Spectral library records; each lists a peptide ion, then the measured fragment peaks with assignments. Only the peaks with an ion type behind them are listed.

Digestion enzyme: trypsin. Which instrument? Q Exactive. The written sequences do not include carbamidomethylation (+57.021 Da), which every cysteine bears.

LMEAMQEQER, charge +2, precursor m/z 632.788
101.0717	5	imm(Q)
102.0557	4	imm(E)
104.0536	26	imm(M)
112.0874	3	imm(R-NH3)
158.0925	7	y1-NH3
173.0924	6	int. EA-CO
175.1191	32	y1
201.0870	8	int. EA
217.1373	92	a2
233.0958	9	int. ME-CO
240.0984	4	int. QE-H2O
245.1323	29	b2
258.1077	9	int. QE
260.1051	7	int. MQ
261.0909	15	int. ME
287.1356	4	y2-NH3
304.1607	6	y2
314.1164	6	int. MEA-H2O
331.1446	3	int. AMQ
332.1270	16	int. MEA
374.1756	8	b3
389.1498	5	int. MQE
415.1950	6	y3-NH3
432.2203	18	y3
445.2134	2	b4
460.1887	2	int. EAMQ
543.2528	3	y4-H2O
544.2384	3	y4-NH3
561.2633	23	y4
671.3082	6	y5-H2O
672.2954	13	y5-NH3
689.3221	35	y5
820.3624	52	y6
874.3717	3	y7-NH3
891.3956	71	y7
1002.4276	22	y8-H2O
1020.4426	100	y8
1151.4817	23	y9
Confidence: firm, 99%

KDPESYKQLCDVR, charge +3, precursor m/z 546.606
101.1077	4	a1
102.0555	9	imm(E)
136.0763	23	imm(Y)
158.0927	6	y1-NH3
175.1194	36	y1
185.0923	6	int. DP-CO
213.0873	3	int. DP
226.1185	15	b2-H2O
227.1034	25	b2-NH3
244.1298	13	b2
257.1603	7	y2-NH3
274.1882	100	y2
292.1658	3	int. YK
314.1354	18	int. PES
342.1304	3	int. DPE
371.2047	3	y3-H2O
372.1888	3	y3-NH3
477.2020	3	int. PESY
549.2466	14	y4
662.3303	16	y5
697.8373	7	y11²⁺
720.3217	4	b6
773.3644	6	y6-NH3
790.3882	24	y6
901.4507	4	y7-NH3
918.4881	13	y7
1297.6128	5	y10
Confidence: firm, 99%

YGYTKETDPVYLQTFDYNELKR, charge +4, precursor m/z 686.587
101.0705	9	imm(Q)
102.0553	2	imm(E)
120.0813	19	imm(F)
136.0759	100	imm(Y)
169.1335	8	int. PV-CO
175.1193	14	y1
185.0918	2	int. DP-CO
193.0974	2	a2
197.1282	5	int. PV
213.0872	3	int. DP
217.0813	2	int. TD
221.0917	7	b2
230.1501	5	int. TK
242.1500	5	int. LQ
249.1604	13	int. YL-CO
277.1544	2	int. YL
407.1530	2	int. YNE
416.2951	2	y3
545.3347	4	y4
593.2962	2	y9²⁺
648.3229	3	y10-H2O²⁺
648.8168	11	y10-NH3²⁺
659.3837	5	y5
822.4465	19	y6
937.4805	14	y7
958.4272	16	b8
1084.5396	16	y8
1136.5132	2	b10-H2O
1154.5363	5	b10
1185.5864	22	y9
1296.6138	3	y10-NH3
1313.6362	3	y10
Confidence: firm, 99%

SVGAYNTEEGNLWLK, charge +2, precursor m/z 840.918
101.0715	3	int. GA-CO
129.0658	6	int. GA
129.1029	25	y1-H2O
130.0865	16	y1-NH3
136.0764	97	imm(Y)
147.1129	30	y1
159.0919	18	imm(W)
159.1131	100	a2
187.1083	40	b2
198.0878	4	int. NT-H2O
216.0983	9	int. NT
226.1181	4	b3-H2O
242.1869	3	y2-H2O
244.1298	86	b3
260.1975	19	y2
278.1146	13	int. YN
285.1568	7	int. GNL
287.1715	12	a4
292.1297	4	int. GAY
297.1561	4	b4-H2O
301.1162	4	int. EGN
315.1668	14	b4
361.1510	8	int. YNT-H2O
379.1606	3	int. YNT
414.2000	4	int. EGNL
446.2769	27	y3
559.3625	6	y4
730.4216	16	y6
859.4752	19	y7
988.5034	13	y8
1089.5471	9	y9
1090.5597	10	y9 iso1
1186.5720	6	y10-NH3
1203.5994	20	y10
1366.6631	5	y11
Confidence: firm, 99%

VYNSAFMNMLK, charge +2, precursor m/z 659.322
120.0815	17	imm(F)
129.1028	10	y1-H2O
130.0869	4	y1-NH3
136.0761	100	imm(Y)
147.1130	8	y1
202.0829	7	int. NS
218.0956	1	int. MN-CO
235.1449	42	a2
246.0912	10	int. MN
255.1094	1	int. NSA-H2O
260.1965	5	y2
263.1408	5	b2
273.1195	7	int. NSA
278.1143	7	int. YN
306.1458	2	int. SAF
359.1756	1	b3-H2O
377.1329	4	int. MNM
391.2373	4	y3
393.1582	9	int. FMN
420.1880	3	int. NSAF
488.2563	2	y4-NH3
505.2818	5	y4
636.3240	8	y5
783.3942	8	y6
854.4287	3	y7
941.4536	4	y8
1038.4724	1	y9-NH3
1055.4985	7	y9
Confidence: firm, 99%

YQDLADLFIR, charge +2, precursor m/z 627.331
101.0705	2	imm(Q)
112.0871	1	imm(R-NH3)
120.0813	11	imm(F)
136.0760	100	imm(Y)
158.0927	1	y1-NH3
175.1192	17	y1
201.1234	5	int. DL-CO
229.1185	6	int. DL
233.1645	6	int. LF-CO
244.0924	6	int. QD
261.1594	5	int. LF
271.1758	4	y2-NH3
275.1021	5	b2-NH3
288.2040	2	y2
292.1297	6	b2
300.1559	9	int. DLA
390.1313	1	b3-NH3
407.1574	8	b3
415.1826	5	int. DLAD
418.2463	2	y3-NH3
435.2709	4	y3
447.2233	1	int. ADLF
531.3276	1	y4-NH3
536.7963	2	y9-H2O²⁺
548.3560	38	y4
663.3787	10	y5
734.4203	21	y6
847.5052	21	y7
962.5295	44	y8
Confidence: firm, 99%